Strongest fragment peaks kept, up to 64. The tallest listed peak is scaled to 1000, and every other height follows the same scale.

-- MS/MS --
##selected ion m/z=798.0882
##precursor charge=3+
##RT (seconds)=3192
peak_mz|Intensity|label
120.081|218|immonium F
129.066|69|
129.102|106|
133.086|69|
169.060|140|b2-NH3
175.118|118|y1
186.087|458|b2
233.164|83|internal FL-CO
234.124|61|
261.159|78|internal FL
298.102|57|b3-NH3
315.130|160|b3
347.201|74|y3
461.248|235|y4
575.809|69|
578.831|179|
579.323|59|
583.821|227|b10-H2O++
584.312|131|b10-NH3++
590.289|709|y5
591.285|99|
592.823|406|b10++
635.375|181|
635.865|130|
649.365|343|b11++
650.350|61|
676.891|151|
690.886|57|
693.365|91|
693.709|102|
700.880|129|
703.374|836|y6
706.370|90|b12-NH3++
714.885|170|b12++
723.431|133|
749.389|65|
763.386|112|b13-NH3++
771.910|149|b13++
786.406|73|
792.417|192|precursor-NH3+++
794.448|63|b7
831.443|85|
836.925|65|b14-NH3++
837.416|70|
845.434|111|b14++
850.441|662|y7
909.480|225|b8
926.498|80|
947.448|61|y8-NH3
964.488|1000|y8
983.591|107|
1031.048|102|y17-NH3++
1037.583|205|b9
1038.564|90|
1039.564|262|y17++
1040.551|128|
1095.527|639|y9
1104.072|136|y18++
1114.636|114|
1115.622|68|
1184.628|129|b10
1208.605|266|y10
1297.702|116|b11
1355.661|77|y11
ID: GQEPLRIDKFLMNFIENATR, probability 99%
Elemental formula: C106H170N30O31S; Cleavages seen: 14 of 19; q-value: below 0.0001; Species: Cellulophaga lytica; Observed mass: 2391.243 Da; Order taken from the database: G1-Q2, P4-I7, A18-T19

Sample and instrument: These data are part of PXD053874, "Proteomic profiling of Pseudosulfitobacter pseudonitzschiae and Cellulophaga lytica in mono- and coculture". Species listed for the study: Cellulophaga lytica and Pseudosulfitobacter pseudonitzschiae. Recorded for this sample: material: cells from agar colonies; medium: RMAR agar (1.2% agar). Proteolysis: trypsin. Acquisition details: instrument Orbitrap Exploris 480, fragmentation HCD.